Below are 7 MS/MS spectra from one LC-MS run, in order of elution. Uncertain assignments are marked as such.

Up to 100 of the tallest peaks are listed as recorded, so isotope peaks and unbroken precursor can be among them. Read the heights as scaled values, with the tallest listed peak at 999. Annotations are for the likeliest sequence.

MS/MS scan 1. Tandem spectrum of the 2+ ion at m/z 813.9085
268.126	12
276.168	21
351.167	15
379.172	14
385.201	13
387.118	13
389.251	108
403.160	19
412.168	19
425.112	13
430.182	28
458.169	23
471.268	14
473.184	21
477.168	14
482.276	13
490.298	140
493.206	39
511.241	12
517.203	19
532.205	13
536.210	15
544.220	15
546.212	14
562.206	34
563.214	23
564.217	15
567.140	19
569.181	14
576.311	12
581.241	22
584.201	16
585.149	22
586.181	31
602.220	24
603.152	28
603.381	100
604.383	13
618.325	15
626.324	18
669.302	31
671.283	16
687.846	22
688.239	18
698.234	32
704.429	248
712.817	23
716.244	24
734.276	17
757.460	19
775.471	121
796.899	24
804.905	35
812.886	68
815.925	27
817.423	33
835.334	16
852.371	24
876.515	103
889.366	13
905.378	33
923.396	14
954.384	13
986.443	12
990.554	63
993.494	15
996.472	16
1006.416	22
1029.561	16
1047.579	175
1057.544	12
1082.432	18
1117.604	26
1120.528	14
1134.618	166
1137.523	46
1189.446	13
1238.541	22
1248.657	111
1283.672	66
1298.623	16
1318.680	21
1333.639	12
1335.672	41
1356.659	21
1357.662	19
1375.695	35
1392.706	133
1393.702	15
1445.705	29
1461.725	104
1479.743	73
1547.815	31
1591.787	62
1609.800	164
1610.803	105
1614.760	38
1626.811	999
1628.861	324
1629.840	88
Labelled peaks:
276.168 y2
389.251 y3
490.298 y4
603.381 y5
704.429 y6
775.471 y7
876.515 y8
990.554 y9
1047.579 y10
1134.618 y11
1248.657 y12
1335.672 y13
1392.706 y14
1479.743 y15
493.206 b5
923.396 b10
1137.523 b12
1238.541 b13
757.460 y7-18
1029.561 y10-18
1117.604 y11-17
1318.680 y13-17
1375.695 y14-17
687.846 y14-18^2
1461.725 y15-18
734.276 b8-17
835.334 b9-17
905.378 b10-18
1006.416 b11-18
1333.639 b14-18
804.905 precursor-18^2
1626.811 precursor
604.383 y5 13C
1393.702 y14 13C
Match: FSGSNSGNTATLTISR(me) [90%]
PTMs: methylation on R16
Mass error: +0.9 ppm
Cleavages seen: 14 of 15

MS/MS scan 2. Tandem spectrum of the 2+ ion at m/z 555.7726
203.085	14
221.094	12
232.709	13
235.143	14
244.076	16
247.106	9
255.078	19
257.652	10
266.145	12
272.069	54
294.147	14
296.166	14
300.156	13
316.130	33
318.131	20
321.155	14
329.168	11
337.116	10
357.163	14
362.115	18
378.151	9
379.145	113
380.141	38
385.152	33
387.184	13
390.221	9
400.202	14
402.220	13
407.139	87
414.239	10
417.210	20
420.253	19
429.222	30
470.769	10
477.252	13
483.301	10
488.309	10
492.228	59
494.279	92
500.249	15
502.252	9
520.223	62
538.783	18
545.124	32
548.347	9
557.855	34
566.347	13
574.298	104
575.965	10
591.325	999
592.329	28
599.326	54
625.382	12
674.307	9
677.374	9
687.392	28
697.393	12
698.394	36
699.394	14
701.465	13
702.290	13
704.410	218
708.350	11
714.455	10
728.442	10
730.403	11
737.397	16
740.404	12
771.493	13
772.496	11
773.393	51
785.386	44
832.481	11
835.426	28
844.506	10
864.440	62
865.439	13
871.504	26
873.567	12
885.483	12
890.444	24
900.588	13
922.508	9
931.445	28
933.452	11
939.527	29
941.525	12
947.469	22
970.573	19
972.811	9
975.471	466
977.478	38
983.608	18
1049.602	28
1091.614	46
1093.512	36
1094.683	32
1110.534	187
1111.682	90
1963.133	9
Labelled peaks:
591.325 y5
296.166 y5^2
704.410 y6
864.440 y7
947.469 y8
247.106 b2
407.139 b3
520.223 b4
574.298 y5-17
379.145 a3
492.228 a4
1110.534 precursor
221.094 int. GY
244.076 int. T(-h2o)C(cam)
592.329 y5 13C
865.439 y7 13C
Match: YT(-h2o)C(cam)LPGYVR [90%]
PTMs: dehydration on T2 and carbamidomethylation on C3
Mass error: -1.9 ppm
Cleavages seen: 4 of 8
From protein: C4b-binding protein alpha chain (C4BPA, P04003)

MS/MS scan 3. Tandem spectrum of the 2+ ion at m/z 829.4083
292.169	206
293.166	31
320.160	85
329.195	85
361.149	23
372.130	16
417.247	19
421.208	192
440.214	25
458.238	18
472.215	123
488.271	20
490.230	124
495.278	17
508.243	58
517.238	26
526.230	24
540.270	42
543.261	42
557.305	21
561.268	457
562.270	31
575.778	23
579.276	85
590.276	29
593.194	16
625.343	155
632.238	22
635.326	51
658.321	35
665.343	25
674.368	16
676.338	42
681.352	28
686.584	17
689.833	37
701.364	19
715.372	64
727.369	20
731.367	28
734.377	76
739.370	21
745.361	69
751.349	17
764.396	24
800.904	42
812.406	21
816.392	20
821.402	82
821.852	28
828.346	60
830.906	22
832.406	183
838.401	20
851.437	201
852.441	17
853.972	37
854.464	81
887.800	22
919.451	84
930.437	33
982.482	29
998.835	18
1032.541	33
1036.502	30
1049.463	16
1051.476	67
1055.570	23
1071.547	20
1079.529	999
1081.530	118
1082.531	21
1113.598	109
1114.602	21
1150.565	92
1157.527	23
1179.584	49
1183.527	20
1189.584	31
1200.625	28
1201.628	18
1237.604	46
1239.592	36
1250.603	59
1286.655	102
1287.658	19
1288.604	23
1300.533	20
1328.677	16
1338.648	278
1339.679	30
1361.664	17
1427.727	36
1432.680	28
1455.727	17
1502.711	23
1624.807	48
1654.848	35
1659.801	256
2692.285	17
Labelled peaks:
329.195 y3
625.343 y6
851.437 y8
982.482 y9
1079.529 y10
540.270 y10^2
1150.565 y11
575.778 y11^2
1237.604 y12
1338.648 y13
320.160 b2
421.208 b3
508.243 b4
579.276 b5
676.338 b6
490.230 b4-18
561.268 b5-18
658.321 b6-18
292.169 a2
562.270 b5-18 13C
852.441 y8 13C
Match: (cam)-YVTSAPMPEPQAPGR [70%]

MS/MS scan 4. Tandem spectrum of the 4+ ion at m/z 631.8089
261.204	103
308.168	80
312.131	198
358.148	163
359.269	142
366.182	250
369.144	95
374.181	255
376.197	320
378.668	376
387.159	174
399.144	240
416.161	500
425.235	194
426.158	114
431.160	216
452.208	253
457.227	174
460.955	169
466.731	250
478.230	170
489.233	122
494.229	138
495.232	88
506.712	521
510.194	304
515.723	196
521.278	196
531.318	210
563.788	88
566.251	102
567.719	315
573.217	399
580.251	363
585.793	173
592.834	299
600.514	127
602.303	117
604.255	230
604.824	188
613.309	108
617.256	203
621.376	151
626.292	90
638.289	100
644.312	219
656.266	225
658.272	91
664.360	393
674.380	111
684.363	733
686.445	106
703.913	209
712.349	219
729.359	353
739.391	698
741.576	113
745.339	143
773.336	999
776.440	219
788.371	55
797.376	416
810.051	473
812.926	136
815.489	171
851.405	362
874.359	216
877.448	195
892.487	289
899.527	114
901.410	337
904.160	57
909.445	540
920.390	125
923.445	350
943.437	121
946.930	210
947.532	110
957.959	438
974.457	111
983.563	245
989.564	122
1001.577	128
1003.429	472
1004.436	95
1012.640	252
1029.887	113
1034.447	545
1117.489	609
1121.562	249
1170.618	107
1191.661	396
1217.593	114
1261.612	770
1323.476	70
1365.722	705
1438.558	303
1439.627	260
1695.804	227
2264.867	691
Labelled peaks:
359.269 y3
686.445 y6
815.489 y7
1365.722 y13
644.312 b6
773.336 b7
901.410 b8
515.723 b9^2
580.251 b10^2
674.380 y13-18^2
739.391 y14-17^2
626.292 b6-18
378.668 b7-17^2
506.712 b9-18^2
Match: VGDRN(deam)TEQEEGGEAVHEVEVVIK [75%]

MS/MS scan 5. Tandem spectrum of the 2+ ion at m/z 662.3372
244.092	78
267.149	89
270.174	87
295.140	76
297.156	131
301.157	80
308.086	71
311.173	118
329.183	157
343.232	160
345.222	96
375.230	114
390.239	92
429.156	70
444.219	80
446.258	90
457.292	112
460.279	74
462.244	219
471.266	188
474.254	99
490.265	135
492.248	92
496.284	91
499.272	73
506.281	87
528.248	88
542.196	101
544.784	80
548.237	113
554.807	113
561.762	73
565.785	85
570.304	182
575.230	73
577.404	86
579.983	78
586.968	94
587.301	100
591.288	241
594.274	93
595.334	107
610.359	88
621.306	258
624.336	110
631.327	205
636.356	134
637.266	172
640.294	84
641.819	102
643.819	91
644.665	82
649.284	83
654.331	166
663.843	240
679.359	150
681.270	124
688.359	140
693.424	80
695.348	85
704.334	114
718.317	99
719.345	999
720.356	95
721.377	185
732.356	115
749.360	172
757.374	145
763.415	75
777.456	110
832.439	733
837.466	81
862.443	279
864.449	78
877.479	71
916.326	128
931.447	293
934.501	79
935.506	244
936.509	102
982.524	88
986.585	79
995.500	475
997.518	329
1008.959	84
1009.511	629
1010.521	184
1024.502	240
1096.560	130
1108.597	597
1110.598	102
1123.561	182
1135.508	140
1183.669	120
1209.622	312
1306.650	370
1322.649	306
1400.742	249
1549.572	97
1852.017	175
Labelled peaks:
375.230 y3
591.288 y5
719.345 y6
832.439 y7
995.500 y8
1108.597 y9
1209.622 y10
329.183 b3
492.248 b4
311.173 b3-18
931.447 b8-18
390.239 int. LYL
Match: NTLYLQM(ox)S(-h2o)SLR [65%]; or NTLYLQM(ox)SS(-h2o)LR [20%]
The doubt is over which residue is modified.
From protein: Immunoglobulin heavy variable 3-64D (IGHV3-64D, A0A0J9YX35)

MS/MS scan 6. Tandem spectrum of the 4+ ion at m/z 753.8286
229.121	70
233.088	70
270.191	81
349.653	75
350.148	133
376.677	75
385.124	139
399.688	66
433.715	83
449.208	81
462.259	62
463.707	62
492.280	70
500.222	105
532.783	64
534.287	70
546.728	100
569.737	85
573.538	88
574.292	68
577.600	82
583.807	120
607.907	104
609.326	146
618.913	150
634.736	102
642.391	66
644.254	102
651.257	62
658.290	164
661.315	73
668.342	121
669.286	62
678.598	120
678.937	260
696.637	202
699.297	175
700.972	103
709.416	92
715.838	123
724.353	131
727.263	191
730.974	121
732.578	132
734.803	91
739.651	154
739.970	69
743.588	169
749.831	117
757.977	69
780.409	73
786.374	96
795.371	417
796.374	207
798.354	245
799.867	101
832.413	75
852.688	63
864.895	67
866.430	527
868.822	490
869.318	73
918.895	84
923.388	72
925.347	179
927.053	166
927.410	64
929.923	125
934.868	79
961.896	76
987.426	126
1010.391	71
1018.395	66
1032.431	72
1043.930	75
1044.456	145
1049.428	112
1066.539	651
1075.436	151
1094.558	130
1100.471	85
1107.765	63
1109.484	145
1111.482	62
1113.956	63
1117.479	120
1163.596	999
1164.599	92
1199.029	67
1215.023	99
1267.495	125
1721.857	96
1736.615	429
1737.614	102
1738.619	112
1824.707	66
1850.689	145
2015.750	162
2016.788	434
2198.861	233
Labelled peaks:
462.259 y4
609.326 y5
724.353 y6
866.430 y8
433.715 y8^2
1066.539 y10
1163.596 y11
780.409 y15^2
385.124 b3
349.653 b6^2
463.707 b8^2
727.263 b12^2
1736.615 b15
868.822 b15^2
925.347 b16^2
1109.484 b20^2
2015.750 b18-18
2016.788 b18-17
1100.471 b20-18^2
1267.495 b23-17^2
869.318 b15^2 13C
1164.599 y11 13C
1737.614 b15 13C
1738.619 b15 13C2
Match: SHC(cam)IAEVENDEMPADLPSLAADFVESK plus a potassium ion in place of a proton (+37.956 Da), site not determined [40%]

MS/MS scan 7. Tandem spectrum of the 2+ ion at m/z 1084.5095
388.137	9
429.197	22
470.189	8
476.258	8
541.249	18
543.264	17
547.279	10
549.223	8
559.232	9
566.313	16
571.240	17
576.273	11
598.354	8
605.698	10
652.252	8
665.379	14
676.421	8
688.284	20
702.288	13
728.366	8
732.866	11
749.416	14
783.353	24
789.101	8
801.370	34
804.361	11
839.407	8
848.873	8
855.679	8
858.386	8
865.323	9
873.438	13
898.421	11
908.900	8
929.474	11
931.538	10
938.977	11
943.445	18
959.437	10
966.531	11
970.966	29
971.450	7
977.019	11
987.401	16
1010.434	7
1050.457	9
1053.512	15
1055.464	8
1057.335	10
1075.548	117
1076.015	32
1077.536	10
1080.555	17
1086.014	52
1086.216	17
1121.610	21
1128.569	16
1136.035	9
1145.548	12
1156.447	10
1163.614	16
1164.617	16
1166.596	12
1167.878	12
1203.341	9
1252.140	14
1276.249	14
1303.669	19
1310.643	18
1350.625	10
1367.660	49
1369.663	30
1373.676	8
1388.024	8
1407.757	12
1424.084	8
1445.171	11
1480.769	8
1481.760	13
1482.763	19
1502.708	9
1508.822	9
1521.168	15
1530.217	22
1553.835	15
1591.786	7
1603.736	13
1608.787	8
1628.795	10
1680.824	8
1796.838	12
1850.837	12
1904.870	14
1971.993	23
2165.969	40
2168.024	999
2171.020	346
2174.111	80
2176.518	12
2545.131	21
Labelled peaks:
566.313 y4
665.379 y5
1163.614 y9
1310.643 y10
1367.660 y11
1480.769 y12
1680.824 y14
898.421 y15^2
559.232 b6
688.284 b7
801.370 b8
858.386 b9
1303.669 y11-64
1350.625 y11-17
1591.786 y13-18
470.189 b5-18
783.353 b8-18
987.401 b10-18
1076.015 precursor-17^2
2168.024 precursor
1164.617 y9 13C
1481.760 y12 13C
1482.763 y12 13C2
Match: VEGSDAEIGM(ox)SPWQVMLFR [85%]
PTMs: oxidation on M10
Mass error: -1.6 ppm
Cleavages seen: 9 of 18
From protein: Prothrombin (F2, P00734)
Termini: one end was not made by the enzyme

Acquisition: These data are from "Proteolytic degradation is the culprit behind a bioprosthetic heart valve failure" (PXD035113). Derived from Homo sapiens. The digestion used trypsin. Acquisition instrument: maXis.